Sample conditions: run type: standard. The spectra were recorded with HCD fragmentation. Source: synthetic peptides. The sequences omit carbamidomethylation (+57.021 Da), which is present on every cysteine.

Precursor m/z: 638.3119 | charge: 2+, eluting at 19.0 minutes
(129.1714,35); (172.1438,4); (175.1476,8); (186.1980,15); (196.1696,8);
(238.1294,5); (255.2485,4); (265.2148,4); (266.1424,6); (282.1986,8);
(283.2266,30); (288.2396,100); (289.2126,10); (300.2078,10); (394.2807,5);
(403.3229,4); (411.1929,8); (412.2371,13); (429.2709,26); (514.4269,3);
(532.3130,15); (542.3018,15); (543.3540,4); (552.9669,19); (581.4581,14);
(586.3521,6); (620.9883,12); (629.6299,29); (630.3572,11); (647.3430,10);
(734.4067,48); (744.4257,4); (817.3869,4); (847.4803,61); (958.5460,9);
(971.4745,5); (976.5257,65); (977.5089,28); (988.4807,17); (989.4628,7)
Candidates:
1. NGKELSDEDIR (possible, 60%)
2. anything else (possible, 40%)
Annotated peaks:
  411.1929 b4-H2O
  542.3018 b5